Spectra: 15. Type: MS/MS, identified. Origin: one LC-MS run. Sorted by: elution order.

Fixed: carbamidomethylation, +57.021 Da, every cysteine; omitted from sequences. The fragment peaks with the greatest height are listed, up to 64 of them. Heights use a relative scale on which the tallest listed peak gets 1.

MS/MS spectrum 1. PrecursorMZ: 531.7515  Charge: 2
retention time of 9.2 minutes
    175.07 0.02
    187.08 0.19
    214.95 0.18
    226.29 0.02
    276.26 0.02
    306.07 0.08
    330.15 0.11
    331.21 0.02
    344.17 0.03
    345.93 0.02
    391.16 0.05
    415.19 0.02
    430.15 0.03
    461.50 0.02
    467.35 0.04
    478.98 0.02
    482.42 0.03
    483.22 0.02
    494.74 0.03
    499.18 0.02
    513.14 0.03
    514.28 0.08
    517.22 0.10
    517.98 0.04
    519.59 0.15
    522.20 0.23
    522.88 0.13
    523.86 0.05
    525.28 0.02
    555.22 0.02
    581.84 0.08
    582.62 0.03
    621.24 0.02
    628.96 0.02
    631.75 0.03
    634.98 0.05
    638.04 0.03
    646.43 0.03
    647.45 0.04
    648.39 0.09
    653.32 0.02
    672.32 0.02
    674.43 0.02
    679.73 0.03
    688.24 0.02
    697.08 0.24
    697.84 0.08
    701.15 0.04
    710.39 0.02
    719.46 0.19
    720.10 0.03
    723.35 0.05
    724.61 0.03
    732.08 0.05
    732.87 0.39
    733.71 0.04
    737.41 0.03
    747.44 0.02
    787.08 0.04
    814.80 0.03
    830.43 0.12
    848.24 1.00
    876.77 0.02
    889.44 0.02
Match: TIEAEQDEK, 99%
Fragment ions:
mz,ion
276.26,y2
391.16,y3
648.39,y5
719.46,y6
848.24,y7
214.95,b2
344.17,b3
672.32,b6
830.43,y7-H2O
187.08,a2
522.88,precursor-H2O++

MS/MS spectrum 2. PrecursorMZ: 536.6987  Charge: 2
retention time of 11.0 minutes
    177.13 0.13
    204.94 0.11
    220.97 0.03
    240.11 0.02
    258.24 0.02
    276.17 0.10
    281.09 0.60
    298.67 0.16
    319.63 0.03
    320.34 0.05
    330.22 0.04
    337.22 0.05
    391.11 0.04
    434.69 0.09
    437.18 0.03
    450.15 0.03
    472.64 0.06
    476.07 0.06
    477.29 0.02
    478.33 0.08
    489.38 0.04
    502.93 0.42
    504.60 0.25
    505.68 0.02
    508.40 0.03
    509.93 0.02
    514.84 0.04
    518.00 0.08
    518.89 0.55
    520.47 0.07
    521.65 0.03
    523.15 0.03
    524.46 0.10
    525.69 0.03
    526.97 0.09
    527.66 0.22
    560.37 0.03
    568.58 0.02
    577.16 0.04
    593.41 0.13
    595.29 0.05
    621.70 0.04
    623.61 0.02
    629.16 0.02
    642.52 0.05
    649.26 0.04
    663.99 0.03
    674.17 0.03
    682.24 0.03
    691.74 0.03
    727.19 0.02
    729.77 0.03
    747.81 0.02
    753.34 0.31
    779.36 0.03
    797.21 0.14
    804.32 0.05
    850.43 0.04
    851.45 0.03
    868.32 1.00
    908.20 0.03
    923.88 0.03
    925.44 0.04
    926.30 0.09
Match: GFDCDSDEK, 99%
Fragment ions:
mz,ion
276.17,y2
391.11,y3
478.33,y4
593.41,y5
753.34,y6
868.32,y7
434.69,y7++
204.94,b2
320.34,b3
595.29,b5
682.24,b6
797.21,b7
926.30,b8
258.24,y2-H2O
577.16,b5-H2O
779.36,b7-H2O
177.13,a2
527.66,precursor-H2O++

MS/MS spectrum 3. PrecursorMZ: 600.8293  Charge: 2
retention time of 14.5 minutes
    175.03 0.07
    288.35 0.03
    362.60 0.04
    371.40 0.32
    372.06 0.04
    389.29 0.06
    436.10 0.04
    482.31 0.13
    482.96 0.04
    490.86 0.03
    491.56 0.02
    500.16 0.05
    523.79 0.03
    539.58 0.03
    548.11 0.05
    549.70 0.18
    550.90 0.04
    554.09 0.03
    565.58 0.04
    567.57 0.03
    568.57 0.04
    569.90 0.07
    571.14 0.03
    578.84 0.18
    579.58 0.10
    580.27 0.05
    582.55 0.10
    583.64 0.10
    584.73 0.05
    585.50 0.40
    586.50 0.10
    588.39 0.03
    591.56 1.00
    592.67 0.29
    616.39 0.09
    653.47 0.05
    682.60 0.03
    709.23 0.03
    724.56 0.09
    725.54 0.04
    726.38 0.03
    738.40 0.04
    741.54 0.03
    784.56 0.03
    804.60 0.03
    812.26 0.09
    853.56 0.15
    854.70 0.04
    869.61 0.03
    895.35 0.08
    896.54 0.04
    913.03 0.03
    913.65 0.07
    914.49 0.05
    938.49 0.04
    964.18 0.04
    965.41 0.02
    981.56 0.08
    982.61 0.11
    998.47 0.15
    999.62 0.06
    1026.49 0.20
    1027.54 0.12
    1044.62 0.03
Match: AMQERPVTIR, 99%
Fragment ions:
mz,ion
288.35,y2
389.29,y3
585.50,y5
741.54,y6
371.40,y6++
998.47,y8
616.39,b5
812.26,b7
1026.49,b9
853.56,y7-NH3
981.56,y8-NH3
895.35,b8-H2O
591.56,precursor-H2O++
586.50,y5 isotope
854.70,y7-NH3 isotope
896.54,b8-H2O isotope
999.62,y8 isotope
1027.54,b9 isotope

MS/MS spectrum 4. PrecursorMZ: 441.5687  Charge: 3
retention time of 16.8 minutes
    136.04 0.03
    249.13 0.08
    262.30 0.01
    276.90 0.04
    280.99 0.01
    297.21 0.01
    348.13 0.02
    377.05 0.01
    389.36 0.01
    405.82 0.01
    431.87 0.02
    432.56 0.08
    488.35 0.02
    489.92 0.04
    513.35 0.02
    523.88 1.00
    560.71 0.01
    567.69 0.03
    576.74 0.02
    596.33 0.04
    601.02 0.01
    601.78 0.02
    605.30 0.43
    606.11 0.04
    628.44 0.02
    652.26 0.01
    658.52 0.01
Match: IYARPFADNQK, 99%
Fragment ions:
mz,ion
488.35,y8++
523.88,y9++
605.30,y10++
596.33,y10-H2O++
249.13,a2
136.04,Imm-Y

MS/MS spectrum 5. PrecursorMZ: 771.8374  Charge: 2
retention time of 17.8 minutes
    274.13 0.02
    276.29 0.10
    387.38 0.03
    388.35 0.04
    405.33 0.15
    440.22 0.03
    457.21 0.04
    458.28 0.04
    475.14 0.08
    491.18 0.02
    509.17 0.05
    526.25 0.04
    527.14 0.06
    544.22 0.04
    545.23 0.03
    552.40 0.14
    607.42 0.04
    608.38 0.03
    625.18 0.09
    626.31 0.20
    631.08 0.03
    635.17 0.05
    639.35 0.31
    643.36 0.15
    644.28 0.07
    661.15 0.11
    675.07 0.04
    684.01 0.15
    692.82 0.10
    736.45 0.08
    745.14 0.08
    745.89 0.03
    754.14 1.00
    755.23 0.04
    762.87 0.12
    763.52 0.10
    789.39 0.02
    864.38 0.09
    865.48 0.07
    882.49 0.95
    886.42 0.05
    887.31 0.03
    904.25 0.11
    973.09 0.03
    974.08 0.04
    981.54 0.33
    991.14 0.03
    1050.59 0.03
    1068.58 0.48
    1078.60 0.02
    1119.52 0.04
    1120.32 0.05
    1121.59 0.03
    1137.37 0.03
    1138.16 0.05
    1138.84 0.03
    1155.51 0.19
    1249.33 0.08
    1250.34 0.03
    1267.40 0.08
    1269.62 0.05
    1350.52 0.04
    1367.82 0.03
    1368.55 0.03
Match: SADNSSVQDSFETR, 99%
Fragment ions:
mz,ion
276.29,y2
405.33,y3
552.40,y4
639.35,y5
754.14,y6
882.49,y7
981.54,y8
1068.58,y9
1155.51,y10
1269.62,y11
692.82,y12++
274.13,b3
475.14,b5
661.15,b7
789.39,b8
904.25,b9
1267.40,b12
1368.55,b13
387.38,y3-H2O
736.45,y6-H2O
864.38,y7-H2O
1050.59,y9-H2O
626.31,y11-H2O++
684.01,y12-H2O++
457.21,b5-H2O
544.22,b6-H2O
643.36,b7-H2O
886.42,b9-H2O
1121.59,b11-NH3
1350.52,b13-H2O
762.87,precursor-H2O++
755.23,y6 isotope

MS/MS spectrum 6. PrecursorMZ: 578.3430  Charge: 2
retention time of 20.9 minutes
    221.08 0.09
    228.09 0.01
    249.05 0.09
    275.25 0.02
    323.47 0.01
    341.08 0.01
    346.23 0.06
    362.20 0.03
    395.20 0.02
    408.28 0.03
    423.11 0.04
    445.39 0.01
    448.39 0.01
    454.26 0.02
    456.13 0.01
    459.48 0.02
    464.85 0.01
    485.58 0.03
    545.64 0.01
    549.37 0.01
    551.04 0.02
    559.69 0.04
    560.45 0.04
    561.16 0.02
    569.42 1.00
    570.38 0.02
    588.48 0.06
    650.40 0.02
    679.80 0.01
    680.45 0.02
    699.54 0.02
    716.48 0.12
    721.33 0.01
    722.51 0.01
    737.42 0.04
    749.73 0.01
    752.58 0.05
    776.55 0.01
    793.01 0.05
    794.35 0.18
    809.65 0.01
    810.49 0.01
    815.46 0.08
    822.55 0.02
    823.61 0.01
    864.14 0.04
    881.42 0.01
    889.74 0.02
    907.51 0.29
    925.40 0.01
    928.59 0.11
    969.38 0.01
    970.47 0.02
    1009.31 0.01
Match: QVIVQEIAQK, 99%
Fragment ions:
mz,ion
346.23,y3
459.48,y4
588.48,y5
716.48,y6
815.46,y7
408.28,y7++
928.59,y8
699.54,y6-NH3
569.42,precursor-H2O++

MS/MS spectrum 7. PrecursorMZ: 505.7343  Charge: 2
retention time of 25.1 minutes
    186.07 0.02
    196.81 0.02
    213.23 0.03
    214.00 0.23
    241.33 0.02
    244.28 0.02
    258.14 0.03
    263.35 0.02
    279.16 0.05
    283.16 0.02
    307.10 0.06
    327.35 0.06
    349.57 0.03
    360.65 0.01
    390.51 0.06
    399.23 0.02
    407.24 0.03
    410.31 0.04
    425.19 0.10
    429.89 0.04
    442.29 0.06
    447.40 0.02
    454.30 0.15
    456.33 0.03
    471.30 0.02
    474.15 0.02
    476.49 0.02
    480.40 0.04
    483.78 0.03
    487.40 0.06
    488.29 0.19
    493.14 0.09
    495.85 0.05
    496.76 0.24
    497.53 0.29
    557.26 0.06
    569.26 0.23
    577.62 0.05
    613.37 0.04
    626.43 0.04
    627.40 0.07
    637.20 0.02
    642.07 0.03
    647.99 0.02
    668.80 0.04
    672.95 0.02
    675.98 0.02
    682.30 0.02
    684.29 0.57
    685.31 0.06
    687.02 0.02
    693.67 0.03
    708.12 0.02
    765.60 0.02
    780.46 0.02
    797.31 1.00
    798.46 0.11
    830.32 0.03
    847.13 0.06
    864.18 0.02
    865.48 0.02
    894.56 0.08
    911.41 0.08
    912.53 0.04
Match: VNLDDFCK, 99%
Fragment ions:
mz,ion
307.10,y2
454.30,y3
569.26,y4
684.29,y5
797.31,y6
911.41,y7
456.33,y7++
214.00,b2
327.35,b3
442.29,b4
557.26,b5
425.19,b4-NH3
496.76,precursor-H2O++
497.53,precursor-NH3++
685.31,y5 isotope
798.46,y6 isotope
912.53,y7 isotope

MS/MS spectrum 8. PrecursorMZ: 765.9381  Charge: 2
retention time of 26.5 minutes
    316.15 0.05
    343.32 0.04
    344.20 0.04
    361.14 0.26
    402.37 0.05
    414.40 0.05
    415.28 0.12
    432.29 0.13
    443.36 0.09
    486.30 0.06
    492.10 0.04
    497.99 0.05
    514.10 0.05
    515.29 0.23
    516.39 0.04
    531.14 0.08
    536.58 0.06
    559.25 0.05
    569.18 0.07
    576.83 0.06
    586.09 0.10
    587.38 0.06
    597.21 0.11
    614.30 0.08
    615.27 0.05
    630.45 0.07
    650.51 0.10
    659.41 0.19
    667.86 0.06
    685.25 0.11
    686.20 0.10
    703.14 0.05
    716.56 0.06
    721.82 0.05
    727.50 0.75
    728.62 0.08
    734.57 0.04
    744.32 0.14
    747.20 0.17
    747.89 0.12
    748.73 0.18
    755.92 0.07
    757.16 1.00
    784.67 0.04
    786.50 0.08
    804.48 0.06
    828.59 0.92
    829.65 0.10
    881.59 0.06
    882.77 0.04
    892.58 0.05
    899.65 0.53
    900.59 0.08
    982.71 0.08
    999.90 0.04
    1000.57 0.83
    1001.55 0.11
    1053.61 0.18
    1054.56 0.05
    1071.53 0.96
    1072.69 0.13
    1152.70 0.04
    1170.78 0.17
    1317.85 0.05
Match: VNFVATATPDIVKR, 99%
Fragment ions:
mz,ion
402.37,y3
515.29,y4
630.45,y5
727.50,y6
828.59,y7
899.65,y8
1000.57,y9
1071.53,y10
1170.78,y11
586.09,y11++
1317.85,y12
659.41,y12++
716.56,y13++
361.14,b3
531.14,b5
804.48,b8
881.59,y8-H2O
982.71,y9-H2O
1053.61,y10-H2O
1152.70,y11-H2O
650.51,y12-H2O++
343.32,b3-H2O
344.20,b3-NH3
443.36,b4-NH3
614.30,b6-H2O
685.25,b7-H2O
786.50,b8-H2O
432.29,a4
757.16,precursor-H2O++
516.39,y4 isotope
728.62,y6 isotope
829.65,y7 isotope
882.77,y8-H2O isotope
900.59,y8 isotope
1001.55,y9 isotope
1072.69,y10 isotope

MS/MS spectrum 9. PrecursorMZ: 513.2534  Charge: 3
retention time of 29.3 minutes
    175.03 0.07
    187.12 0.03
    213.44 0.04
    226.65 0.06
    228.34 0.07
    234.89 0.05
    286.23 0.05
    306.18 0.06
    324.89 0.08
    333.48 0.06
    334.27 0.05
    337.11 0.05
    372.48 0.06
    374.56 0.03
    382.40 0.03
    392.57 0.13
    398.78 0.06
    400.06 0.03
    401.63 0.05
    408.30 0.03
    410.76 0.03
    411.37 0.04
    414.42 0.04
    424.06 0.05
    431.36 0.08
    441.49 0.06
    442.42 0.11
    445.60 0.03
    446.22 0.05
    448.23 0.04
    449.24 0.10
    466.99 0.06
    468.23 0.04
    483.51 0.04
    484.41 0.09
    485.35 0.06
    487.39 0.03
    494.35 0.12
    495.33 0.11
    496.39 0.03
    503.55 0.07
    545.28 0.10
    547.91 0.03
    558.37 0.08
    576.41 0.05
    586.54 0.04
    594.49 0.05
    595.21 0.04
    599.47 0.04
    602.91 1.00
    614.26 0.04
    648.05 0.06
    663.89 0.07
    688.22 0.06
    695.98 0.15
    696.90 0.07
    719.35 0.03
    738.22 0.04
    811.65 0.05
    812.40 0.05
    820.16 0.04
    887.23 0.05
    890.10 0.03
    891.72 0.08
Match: FWDGKADVTNAWK, 90%
Fragment ions:
mz,ion
545.28,y10++
602.91,y11++
695.98,y12++
449.24,b3
306.18,a2

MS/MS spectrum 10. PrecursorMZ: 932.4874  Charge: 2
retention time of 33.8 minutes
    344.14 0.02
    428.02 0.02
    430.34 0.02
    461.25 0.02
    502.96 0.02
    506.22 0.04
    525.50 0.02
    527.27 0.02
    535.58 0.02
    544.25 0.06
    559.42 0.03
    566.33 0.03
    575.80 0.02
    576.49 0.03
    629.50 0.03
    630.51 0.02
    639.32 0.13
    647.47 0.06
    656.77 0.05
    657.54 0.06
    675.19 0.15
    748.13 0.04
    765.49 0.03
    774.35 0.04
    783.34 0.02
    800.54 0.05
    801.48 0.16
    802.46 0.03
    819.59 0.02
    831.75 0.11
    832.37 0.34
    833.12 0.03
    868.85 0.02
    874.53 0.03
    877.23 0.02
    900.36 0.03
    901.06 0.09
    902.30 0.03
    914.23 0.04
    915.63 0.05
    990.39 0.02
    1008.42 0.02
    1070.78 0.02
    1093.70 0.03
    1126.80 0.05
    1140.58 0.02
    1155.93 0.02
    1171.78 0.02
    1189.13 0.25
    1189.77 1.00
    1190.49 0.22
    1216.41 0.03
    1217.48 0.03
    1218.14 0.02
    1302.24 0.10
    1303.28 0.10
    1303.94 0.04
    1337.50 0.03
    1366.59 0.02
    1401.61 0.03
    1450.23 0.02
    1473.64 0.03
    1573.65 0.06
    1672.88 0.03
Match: TTIM(ox)VIPTNEELM(ox)IAR, 90%
Fragment ions:
mz,ion
506.22,y4
748.13,y6
877.23,y7
1189.77,y10
1302.24,y11
1401.61,y12
831.75,y14++
675.19,b6
544.25,b5-H2O

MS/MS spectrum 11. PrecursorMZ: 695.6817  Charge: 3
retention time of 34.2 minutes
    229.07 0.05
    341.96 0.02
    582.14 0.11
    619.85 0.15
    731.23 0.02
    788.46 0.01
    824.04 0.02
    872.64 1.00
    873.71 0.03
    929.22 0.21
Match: VEIPADWANAVDTEAKAER, 90%
Fragment ions:
mz,ion
872.64,y16++
582.14,y16+++
929.22,y17++
619.85,y17+++
229.07,b2
341.96,b3

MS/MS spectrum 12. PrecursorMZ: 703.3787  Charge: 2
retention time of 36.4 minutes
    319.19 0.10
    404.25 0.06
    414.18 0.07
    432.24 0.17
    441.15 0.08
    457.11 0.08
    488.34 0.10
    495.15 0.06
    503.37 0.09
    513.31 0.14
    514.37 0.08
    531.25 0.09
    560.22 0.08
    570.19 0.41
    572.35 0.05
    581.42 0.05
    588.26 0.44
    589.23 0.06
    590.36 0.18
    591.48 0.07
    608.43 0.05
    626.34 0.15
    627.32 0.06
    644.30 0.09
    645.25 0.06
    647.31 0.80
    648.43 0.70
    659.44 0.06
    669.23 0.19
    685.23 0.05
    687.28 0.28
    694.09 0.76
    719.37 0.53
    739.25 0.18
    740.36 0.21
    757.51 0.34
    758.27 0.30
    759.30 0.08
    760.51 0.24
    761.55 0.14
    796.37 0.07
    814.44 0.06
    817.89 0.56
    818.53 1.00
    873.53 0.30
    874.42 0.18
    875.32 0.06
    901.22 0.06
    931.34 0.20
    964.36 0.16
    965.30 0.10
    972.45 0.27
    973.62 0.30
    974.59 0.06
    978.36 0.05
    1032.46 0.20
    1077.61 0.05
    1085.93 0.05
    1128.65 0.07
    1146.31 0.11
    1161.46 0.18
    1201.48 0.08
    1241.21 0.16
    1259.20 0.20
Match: LMETIVACDIIK, 99%
Fragment ions:
mz,ion
488.34,y4
719.37,y6
818.53,y7
931.34,y8
1032.46,y9
1161.46,y10
581.42,y10++
647.31,y11++
588.26,b5
687.28,b6
1146.31,b10
572.35,y10-H2O++
457.11,b4-H2O
570.19,b5-H2O
669.23,b6-H2O
740.36,b7-H2O
560.22,a5
694.09,precursor-H2O++
589.23,b5 isotope

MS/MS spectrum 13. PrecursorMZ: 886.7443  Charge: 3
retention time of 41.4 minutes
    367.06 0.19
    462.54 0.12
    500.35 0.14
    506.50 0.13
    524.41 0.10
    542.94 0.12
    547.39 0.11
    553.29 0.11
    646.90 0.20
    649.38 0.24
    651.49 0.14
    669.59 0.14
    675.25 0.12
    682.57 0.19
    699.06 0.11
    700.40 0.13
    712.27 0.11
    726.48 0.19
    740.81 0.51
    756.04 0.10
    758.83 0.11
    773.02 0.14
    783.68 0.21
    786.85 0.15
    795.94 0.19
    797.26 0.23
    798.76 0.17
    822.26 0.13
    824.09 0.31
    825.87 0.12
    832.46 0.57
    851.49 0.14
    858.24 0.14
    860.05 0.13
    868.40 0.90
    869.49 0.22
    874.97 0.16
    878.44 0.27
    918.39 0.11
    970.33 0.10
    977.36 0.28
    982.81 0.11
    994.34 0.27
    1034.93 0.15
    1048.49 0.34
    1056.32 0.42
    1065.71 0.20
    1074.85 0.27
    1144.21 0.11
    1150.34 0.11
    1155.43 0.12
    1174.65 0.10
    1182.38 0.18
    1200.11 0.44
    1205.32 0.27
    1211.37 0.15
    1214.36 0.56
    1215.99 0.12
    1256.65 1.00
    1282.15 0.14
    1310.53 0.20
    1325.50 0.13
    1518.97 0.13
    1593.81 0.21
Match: ACPGTTDCQGYVGLIANGEFSEALK, 90%
Fragment ions:
mz,ion
547.39,y5
994.34,y9
1065.71,y10
1214.36,y23++
1048.49,b10
1211.37,b11
1310.53,b12
740.81,b14++
1593.81,b15
918.39,b18++
1056.32,b20++
1200.11,b23++
1256.65,b24++
1205.32,y23-H2O++
824.09,b16-H2O++

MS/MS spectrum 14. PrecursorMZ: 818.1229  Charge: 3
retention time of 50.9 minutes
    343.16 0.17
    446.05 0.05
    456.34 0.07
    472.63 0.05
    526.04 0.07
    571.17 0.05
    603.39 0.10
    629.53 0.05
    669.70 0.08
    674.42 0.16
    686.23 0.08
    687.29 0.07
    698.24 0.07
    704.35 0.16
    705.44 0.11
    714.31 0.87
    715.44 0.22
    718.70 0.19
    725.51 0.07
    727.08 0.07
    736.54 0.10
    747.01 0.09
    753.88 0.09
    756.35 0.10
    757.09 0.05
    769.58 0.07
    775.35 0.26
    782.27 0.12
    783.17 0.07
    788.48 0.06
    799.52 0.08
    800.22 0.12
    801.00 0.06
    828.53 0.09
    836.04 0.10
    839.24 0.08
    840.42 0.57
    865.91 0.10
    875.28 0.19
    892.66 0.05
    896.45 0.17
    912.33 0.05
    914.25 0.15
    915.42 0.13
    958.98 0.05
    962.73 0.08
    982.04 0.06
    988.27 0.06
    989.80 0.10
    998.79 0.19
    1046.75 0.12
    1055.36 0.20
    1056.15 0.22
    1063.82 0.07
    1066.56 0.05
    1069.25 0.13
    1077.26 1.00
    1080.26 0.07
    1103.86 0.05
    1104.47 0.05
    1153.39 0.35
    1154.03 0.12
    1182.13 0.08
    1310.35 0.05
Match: GTAIVNLLPLEEGEQIATM(ox)IPVK, 90%
Fragment ions:
mz,ion
456.34,y4
603.39,y5
704.35,y6
775.35,y7
836.04,y15++
892.66,y16++
718.70,b14++
875.28,b17++
1153.39,b22++
865.91,b17-H2O++
343.16,y3 or b4
1046.75,y19-H2O++ or b20-H2O++
1055.36,b20++ or y19++

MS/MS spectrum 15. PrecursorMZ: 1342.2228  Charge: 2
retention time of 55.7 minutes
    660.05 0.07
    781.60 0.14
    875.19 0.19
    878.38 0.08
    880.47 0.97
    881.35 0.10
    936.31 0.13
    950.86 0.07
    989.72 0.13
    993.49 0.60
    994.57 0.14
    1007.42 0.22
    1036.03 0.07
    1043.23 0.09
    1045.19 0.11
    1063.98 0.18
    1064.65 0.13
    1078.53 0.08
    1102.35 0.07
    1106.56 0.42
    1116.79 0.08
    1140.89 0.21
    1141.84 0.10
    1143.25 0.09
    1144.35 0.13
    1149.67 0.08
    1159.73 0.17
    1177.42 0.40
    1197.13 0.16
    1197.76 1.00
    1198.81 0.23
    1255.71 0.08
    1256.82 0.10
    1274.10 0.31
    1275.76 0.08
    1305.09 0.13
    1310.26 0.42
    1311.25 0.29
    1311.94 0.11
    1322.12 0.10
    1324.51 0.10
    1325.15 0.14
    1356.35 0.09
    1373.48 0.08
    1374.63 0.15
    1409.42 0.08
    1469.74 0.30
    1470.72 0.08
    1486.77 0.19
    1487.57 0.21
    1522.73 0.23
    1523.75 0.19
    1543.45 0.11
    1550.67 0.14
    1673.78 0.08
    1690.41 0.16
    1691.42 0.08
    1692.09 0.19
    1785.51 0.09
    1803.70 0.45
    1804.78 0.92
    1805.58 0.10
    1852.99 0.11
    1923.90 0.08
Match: DM(ox)NAIVTADTILVLGM(ox)LPVNNPIVK, 90%
Fragment ions:
mz,ion
880.47,y8
993.49,y9
1197.76,y11
1522.73,y14
660.05,b6
1373.48,b13
1486.77,b14
1803.70,b17
1144.35,b11-NH3
1469.74,b14-NH3
1673.78,b16-NH3
881.35,y8 isotope
994.57,y9 isotope
1198.81,y11 isotope
1470.72,b14-NH3 isotope
1487.57,b14 isotope
1523.75,y14 isotope

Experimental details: Organisms in this study: Acetobacterium wieringae and Anaerotignum neopropionicum DSM 3847. The study asks how a synthetic co-culture of the carboxydotrophic acetogen Acetobacterium wieringae strain JM and the propionigenic Anaerotignum neopropionicum converts carbon monoxide into propionate. Co-cultures grown on CO with acetate were sampled for proteomics at the acetogenic phase (day 4) and at later propionigenic phases (days 11 and 15); gel lanes were cut into slices and measured separately. Experimental condition: strain: Acetobacterium wieringae strain JM + Anaerotignum neopropionicum DSM 3847; material: cell pellet; treatment: carbon monoxide with 20 mM acetate; medium: basal medium with 1 mM formate, 0.1 g/L yeast extract, 20 mM acetate, CO/N2/CO2 (50:30:20) headspace; time: day 4; extract: SDS lysate, in-gel trypsin digest; fraction: gel slice 1. Digest: trypsin. Instrument used: LTQ Orbitrap. Fragmentation used: CID. Fragment m/z values are accurate only to about 0.5.